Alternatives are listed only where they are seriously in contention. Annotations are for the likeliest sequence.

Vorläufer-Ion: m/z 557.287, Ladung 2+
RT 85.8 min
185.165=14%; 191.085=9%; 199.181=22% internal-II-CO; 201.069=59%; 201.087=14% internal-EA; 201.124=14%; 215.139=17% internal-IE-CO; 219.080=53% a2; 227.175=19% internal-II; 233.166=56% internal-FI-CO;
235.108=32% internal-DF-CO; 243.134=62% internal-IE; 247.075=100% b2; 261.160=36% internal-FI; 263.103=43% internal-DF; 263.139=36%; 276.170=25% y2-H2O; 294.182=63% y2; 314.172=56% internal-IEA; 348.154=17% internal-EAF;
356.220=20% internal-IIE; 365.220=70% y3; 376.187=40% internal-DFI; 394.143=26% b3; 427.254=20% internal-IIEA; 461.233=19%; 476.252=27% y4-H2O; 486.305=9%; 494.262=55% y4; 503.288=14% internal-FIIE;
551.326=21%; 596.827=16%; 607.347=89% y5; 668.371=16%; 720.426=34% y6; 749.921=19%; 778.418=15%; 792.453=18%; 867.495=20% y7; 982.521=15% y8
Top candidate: MDFIIEAFK
Estimated confidence: 0.99
Modifications: none; Measured neutral mass: 1112.559 Da; Cleavage: one end was not made by the enzyme; Residues whose order the peaks leave open: F8-K9

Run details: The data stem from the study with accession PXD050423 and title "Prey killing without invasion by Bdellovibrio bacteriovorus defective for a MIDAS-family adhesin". Experimental condition: organism: Escherichia coli prey with Bdellovibrio bacteriovorus predator; strain: B. bacteriovorus HD100 Δbd0875 on E. coli S17-1; material: empty bdelloplasts enriched by Percoll gradient; genotype: predator deletion of bd0875 (MIDAS adhesin). Digested with trypsin. MS/MS on Q Exactive, fragmentation by HCD.